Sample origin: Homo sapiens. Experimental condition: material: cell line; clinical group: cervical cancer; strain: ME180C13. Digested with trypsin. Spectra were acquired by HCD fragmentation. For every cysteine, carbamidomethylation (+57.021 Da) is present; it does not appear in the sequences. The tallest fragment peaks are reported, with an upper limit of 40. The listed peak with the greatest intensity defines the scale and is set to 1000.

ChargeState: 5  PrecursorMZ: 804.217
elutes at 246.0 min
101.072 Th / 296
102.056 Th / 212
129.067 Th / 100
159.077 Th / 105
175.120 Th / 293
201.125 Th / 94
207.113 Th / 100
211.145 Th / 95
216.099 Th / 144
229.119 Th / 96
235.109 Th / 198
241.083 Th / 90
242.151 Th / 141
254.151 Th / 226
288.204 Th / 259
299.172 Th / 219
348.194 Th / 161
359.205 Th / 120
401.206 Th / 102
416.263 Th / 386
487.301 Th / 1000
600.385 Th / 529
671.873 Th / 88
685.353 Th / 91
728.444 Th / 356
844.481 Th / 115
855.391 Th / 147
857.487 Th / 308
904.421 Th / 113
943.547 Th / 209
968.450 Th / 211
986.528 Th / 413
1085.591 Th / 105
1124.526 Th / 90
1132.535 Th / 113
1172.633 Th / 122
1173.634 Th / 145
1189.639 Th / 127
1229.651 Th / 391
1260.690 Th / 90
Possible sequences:
* ASLEGNLAETENRYCVQLSQIQGLIGSVEEQLAQLR	99%
Formula: C170H282N50O60S | Explained intensity: 80% | From protein: Keratin, type I cytoskeletal 17 (KRT17, Q04695) | Taxon: Homo sapiens | Measured neutral mass: 4016.049 Da
Ions assigned:
101.072 Th / 296 (imm Q)
102.056 Th / 212 (imm E)
129.067 Th / 100 (?)
159.077 Th / 105 (b2+)
175.120 Th / 293 (y1+)
201.125 Th / 94 (internal SL)
207.113 Th / 100 (?)
211.145 Th / 95 (?)
216.099 Th / 144 (internal SQ)
229.119 Th / 96 (internal VE)
235.109 Th / 198 (?)
241.083 Th / 90 (?)
242.151 Th / 141 (internal QL)
254.151 Th / 226 (b3-H2O+)
288.204 Th / 259 (y2+)
299.172 Th / 219 (internal NLA)
348.194 Th / 161 (?)
359.205 Th / 120 (?)
401.206 Th / 102 (b4+)
416.263 Th / 386 (y3+)
487.301 Th / 1000 (y4+)
600.385 Th / 529 (y5+)
671.873 Th / 88 (y12++)
685.353 Th / 91 (b7+)
728.444 Th / 356 (y6+)
844.481 Th / 115 (?)
855.391 Th / 147 (?)
857.487 Th / 308 (y7+)
904.421 Th / 113 (b16++)
943.547 Th / 209 (?)
968.450 Th / 211 (b17++)
986.528 Th / 413 (y8+)
1085.591 Th / 105 (y9+)
1124.526 Th / 90 (?)
1132.535 Th / 113 (b20++)
1172.633 Th / 122 (y10+)
1173.634 Th / 145 (y10+ isotope)
1189.639 Th / 127 (?)
1229.651 Th / 391 (y11+)
1260.690 Th / 90 (?)